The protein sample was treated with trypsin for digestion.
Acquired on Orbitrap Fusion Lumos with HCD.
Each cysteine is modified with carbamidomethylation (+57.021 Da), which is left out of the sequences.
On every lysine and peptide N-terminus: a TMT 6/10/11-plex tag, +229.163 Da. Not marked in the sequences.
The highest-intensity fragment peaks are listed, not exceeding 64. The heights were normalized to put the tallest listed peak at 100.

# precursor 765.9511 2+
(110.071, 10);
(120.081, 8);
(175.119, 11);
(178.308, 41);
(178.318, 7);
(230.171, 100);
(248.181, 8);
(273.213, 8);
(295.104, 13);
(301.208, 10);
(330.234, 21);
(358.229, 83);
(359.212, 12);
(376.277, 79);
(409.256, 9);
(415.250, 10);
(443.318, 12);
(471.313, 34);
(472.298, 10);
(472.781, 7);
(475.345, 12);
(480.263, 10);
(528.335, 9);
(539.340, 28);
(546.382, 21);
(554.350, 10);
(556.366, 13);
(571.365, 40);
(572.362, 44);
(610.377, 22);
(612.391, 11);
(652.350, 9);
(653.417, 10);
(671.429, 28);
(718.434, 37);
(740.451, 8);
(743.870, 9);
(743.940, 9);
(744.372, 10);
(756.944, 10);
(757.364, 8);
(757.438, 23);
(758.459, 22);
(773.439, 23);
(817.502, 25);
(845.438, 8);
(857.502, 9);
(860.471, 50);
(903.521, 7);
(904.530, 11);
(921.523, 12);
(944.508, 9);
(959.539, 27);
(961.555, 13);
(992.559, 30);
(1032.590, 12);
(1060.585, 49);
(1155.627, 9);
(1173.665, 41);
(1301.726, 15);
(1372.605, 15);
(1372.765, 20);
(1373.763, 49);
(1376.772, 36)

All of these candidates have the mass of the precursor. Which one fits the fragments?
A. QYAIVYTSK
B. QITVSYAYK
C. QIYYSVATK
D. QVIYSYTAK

Answer B: QITVSYAYK. Ion matches (b and y): 4 for A, 16 for B, 6 for C and 4 for D.

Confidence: secure
What each peak is: 230.171 (tag ion) | 358.229 (b1) | 376.277 (y1) | 860.471 (y5) | 1060.585 (y7) | 572.362 (b3) | 1173.665 (y8) | 471.313 (b2) | 992.559 (b7) | 539.340 (y2) | 671.429 (b4) | 959.539 (y6) | 757.438 (precursor-17^2) | 773.439 (y4) | 758.459 (b5) | 610.377 (y3) | 330.234 (a1) | 443.318 (a2) | 921.523 (b6) | 653.417 (b4-18) | 554.350 (b3-18) | 756.944 (precursor-18^2) | 1155.627 (b8) | 740.451 (b5-18) | 903.521 (b6-18)